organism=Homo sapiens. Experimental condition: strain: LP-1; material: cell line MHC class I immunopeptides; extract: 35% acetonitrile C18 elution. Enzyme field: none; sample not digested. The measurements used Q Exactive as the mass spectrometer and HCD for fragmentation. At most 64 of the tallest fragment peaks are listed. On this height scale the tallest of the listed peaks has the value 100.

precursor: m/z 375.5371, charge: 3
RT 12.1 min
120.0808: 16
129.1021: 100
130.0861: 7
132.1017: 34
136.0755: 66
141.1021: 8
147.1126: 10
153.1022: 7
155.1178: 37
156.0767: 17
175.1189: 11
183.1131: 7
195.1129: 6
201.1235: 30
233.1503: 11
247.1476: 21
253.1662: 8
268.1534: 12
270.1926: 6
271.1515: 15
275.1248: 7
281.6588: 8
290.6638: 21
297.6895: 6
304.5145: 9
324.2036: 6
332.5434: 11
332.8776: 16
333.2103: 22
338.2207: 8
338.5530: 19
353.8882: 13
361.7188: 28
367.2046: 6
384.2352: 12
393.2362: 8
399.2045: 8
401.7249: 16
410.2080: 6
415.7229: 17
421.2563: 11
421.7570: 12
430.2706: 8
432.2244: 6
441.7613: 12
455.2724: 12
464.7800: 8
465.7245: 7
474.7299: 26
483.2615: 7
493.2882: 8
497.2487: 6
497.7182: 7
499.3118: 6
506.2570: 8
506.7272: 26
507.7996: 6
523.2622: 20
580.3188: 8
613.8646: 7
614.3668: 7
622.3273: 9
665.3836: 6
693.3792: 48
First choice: NRLATHHYL
Reliability: 99%
Calculated mass: 1123.5887 Da
Precursor error: +0.7 ppm
Share of listed intensity explained: 23%
Cleavages seen: 6 of 8
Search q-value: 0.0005
Source protein: Metal transporter CNNM3 (CNNM3, Q8NE01)
Residues: 540-548
Neutral mass: 1123.589 Da
Order taken from the database: N1-R2, T5-H6
Peak assignments:
* 136.08 = immonium Y
* 693.38 = b6+
* 132.10 = y1+
* 415.72 = b7++
* 271.15 = b2+
* 455.27 = b4+
* 384.24 = b3+
* 665.38 = a6+
* 432.22 = y3+
* 367.20 = b3-NH3+